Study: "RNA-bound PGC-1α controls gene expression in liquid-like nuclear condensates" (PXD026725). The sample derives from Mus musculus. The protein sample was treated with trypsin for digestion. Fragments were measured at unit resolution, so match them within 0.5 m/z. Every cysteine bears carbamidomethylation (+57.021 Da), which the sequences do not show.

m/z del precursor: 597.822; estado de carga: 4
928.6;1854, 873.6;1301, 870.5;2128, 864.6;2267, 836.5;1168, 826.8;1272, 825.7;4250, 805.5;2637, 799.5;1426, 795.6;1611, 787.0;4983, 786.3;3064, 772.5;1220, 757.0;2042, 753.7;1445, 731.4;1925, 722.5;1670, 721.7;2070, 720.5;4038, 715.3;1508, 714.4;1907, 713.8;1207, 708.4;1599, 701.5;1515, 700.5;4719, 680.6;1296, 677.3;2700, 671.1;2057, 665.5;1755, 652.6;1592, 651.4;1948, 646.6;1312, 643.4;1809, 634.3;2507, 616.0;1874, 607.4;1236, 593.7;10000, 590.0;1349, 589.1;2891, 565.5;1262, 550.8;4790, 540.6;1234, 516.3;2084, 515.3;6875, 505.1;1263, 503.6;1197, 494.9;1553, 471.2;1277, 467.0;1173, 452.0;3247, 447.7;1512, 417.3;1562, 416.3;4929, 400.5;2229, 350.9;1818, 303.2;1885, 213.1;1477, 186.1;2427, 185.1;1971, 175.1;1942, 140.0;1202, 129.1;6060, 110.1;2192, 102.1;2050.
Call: ETEELHHDRVTLEVGKVIQR [very strong]
Monoisotopic mass: 2387.2557 Da
Bonds covered: 12 of 19
Protein match: Endothelial differentiation-related factor 1 (Edf1, Q9JMG1)
Measured neutral mass: 2387.259 Da
Peak assignments: 102.1 a1, 110.1 imm. H, 175.1 y1, 213.1 b2-H2O, 303.2 y2, 350.9 y6 2+, 400.5 y7 2+, 416.3 y3, 417.3 y3 iso1, 471.2 b4-H2O, 515.3 y4, 516.3 y4 iso1, 550.8 y14 3+, 593.7 prec-H2O 4+, 634.3 y16 3+, 643.4 y5, 700.5 y6, 701.5 y6 iso1, 720.5 y18 3+, 757.0 y13 2+, 786.3 b13-H2O 2+, 795.6 b13 2+, 799.5 y7, 825.7 y14 2+, 864.6 b15-H2O 2+, 873.6 b15 2+, 928.6 y8